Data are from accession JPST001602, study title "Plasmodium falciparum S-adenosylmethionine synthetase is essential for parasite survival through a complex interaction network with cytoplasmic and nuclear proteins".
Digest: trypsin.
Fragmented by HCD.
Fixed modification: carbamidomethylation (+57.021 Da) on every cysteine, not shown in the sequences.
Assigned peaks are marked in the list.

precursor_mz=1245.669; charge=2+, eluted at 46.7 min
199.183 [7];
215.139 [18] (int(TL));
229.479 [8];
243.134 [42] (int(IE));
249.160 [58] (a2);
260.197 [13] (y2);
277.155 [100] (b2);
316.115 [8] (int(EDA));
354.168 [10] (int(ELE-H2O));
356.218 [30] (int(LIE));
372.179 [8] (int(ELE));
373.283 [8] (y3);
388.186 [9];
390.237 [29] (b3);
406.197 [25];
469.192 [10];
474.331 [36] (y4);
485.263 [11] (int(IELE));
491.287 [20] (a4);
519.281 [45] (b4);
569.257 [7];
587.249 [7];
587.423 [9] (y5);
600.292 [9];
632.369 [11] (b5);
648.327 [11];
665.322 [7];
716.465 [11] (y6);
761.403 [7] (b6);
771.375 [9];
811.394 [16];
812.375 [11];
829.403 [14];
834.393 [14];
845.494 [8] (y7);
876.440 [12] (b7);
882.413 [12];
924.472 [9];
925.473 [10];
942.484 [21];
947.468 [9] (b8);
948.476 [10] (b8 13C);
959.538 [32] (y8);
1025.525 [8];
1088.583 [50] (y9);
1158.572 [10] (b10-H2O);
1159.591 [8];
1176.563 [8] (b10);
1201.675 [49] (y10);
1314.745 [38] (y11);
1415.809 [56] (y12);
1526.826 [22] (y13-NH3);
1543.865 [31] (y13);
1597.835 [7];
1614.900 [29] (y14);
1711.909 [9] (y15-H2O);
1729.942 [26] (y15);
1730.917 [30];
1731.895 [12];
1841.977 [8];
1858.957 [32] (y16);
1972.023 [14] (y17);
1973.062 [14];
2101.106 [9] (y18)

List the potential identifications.
YLIELEDAQTLLENEEITLIK 0.99